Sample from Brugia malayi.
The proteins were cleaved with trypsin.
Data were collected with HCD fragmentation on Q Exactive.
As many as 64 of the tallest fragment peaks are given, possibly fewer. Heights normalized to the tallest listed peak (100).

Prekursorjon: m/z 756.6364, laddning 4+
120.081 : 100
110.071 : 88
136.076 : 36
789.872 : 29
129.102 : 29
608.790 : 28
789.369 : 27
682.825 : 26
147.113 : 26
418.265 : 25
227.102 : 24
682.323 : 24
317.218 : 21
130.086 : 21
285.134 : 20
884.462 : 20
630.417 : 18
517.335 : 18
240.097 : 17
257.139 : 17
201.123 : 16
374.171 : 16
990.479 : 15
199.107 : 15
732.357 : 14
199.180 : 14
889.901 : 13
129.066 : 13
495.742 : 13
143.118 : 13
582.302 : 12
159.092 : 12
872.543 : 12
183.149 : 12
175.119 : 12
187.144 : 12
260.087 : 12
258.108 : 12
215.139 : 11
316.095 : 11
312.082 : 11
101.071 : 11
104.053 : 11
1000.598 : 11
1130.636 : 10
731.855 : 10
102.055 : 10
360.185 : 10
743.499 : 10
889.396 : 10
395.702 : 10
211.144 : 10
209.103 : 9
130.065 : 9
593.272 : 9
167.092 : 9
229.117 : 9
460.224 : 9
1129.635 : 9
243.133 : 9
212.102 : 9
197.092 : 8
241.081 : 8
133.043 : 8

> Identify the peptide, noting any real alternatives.
HFSPIHAEAPEFVDMSVEQEILVTGIK
Probability: 99%

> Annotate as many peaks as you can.
147.113 -> y1 | 317.218 -> y3 | 418.265 -> y4 | 517.335 -> y5 | 630.417 -> y6 | 743.499 -> y7 | 872.543 -> y8 | 1000.598 -> y9 | 1129.635 -> y10 | 285.134 -> b2 | 582.302 -> b5 | 360.185 -> b6^2 | 395.702 -> b7^2 | 460.224 -> b8^2 | 990.479 -> b9 | 495.742 -> b9^2 | 608.790 -> b11^2 | 682.323 -> b12^2 | 731.855 -> b13^2 | 789.369 -> b14^2 | 129.102 -> y1-H2O | 130.086 -> y1-NH3 | 201.123 -> y4-NH3^2 | 889.396 -> b16-H2O^2 | 257.139 -> a2 | 183.149 -> internal PI-CO | 199.107 -> internal PE-CO | 209.103 -> internal HA | 211.144 -> internal PI | 215.139 -> internal EI-CO | 227.102 -> internal PE | 229.117 -> internal VE | 240.097 -> internal EQ-H2O | 243.133 -> internal EI | 258.108 -> internal EQ | 374.171 -> internal PEF | 101.071 -> immonium Q | 102.055 -> immonium E | 104.053 -> immonium M | 110.071 -> immonium H | 120.081 -> immonium F | 682.825 -> b12^2 isotope | 732.357 -> b13^2 isotope | 789.872 -> b14^2 isotope | 889.901 -> b16-H2O^2 isotope | 1130.636 -> y10 isotope

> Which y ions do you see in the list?
y1, y3, y4, y5, y6, y7, y8, y9 and y10.